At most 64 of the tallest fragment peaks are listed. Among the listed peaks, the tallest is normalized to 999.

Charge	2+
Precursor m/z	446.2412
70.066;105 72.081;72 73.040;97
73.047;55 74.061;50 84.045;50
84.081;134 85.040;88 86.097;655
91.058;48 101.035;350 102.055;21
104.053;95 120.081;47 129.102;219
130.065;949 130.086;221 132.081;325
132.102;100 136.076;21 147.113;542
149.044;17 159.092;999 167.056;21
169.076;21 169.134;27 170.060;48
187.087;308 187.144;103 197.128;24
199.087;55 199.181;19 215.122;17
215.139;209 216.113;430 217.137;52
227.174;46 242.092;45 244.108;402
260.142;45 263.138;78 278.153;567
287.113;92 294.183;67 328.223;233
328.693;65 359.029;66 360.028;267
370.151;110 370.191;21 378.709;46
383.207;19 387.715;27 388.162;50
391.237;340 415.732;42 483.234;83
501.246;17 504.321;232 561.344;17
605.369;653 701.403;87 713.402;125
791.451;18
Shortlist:
1. [+43.0058]-GWTIIMK - 90%
PTMs: carbamylation on the N-terminus
Chemical formula: C41H66N10O10S
Explained intensity: 60%
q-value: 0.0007
Residues the ladder does not order: none
Fragment matches:
- y1, 147.11
- y2, 278.15
- y3, 391.24
- y4, 504.32
- y5, 605.37
- y6, 791.45
- b1, 101.04
- b2, 287.11
- b3, 388.16
- b4, 501.25
- y1-H2O, 129.10
- y1-NH3, 130.09
- y2-H2O, 260.14
- y5-H2O^2, 294.18
- y6-NH3^2, 387.72
- b3-H2O, 370.15
- b4-H2O, 483.23
- a1, 73.04
- internal TI-CO, 187.14
- internal TI-H2O, 197.13
- internal II-CO, 199.18
- internal TI, 215.14
- internal II, 227.17
- internal TII, 328.22
- imm(T), 74.06
- imm(K-NH3), 84.08
- imm(L/I), 86.10
- imm(M), 104.05
- imm(W), 159.09

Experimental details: The specimen is from Nematostella vectensis. Digestion of the proteins employed trypsin. The experiment used Q Exactive as its mass spectrometer. Where isotope peaks gave a fragment's charge, it was converted to its singly charged m/z.